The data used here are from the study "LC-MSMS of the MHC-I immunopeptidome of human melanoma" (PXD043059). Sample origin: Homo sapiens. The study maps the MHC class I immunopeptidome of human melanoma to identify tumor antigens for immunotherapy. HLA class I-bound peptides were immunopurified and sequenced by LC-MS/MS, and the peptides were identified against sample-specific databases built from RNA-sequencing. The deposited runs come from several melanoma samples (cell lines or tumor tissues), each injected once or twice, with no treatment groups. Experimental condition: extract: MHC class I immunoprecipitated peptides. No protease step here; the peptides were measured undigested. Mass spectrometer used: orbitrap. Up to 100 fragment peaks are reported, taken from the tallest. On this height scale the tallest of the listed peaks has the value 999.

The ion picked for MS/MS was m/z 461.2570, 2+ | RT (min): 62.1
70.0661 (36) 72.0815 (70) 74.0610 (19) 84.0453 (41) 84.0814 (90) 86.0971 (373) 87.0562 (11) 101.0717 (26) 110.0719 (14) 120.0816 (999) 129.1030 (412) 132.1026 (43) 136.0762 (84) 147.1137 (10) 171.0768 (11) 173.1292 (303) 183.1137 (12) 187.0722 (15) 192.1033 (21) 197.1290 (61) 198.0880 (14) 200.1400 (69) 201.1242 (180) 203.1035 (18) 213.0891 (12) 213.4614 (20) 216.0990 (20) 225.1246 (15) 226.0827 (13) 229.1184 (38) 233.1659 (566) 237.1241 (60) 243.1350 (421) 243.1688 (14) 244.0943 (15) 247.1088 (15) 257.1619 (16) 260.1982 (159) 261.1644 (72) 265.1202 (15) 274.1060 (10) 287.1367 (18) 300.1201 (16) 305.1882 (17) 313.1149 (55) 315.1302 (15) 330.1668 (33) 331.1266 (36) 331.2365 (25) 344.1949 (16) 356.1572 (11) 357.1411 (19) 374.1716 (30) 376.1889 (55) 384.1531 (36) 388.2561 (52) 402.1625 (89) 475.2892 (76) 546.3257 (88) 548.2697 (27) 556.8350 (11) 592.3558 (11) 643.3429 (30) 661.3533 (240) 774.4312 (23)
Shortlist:
1. FLDASGAKL 99%
Elemental formula: C42H68N10O13 | Monoisotopic mass: 920.4967 Da | Error: +2.9 ppm | Matched intensity: 61% | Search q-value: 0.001 | Protein match: eIF5-mimic protein 2 (BZW1, Q7L1Q6) | Residues: 53-61 | Measured neutral mass: 920.499 Da | Stretches of unproven order: none
Peak labels:
| m/z | ion |
|---|---|
| 84.0814 | Imm-K-NH3 |
| 86.0971 | Imm-L/I |
| 120.0816 | Imm-F |
| 132.1026 | y1 |
| 187.0722 | int. DA |
| 198.0880 | int. ASG-H2O |
| 200.1400 | int. AK |
| 201.1242 | int. LD-CO |
| 216.0990 | int. ASG |
| 229.1184 | int. LD |
| 233.1659 | a2 |
| 243.1688 | y2-NH3 |
| 257.1619 | int. GAK |
| 260.1982 | y2 |
| 261.1644 | b2 |
| 274.1060 | int. DAS |
| 287.1367 | int. ASGA |
| 331.1266 | int. DASG |
| 331.2365 | y3 |
| 344.1949 | int. SGAK |
| 376.1889 | b3 |
| 388.2561 | y4 |
| 475.2892 | y5 |
| 546.3257 | y6 |
| 643.3429 | y7-H2O |
| 661.3533 | y7 |
| 774.4312 | y8 |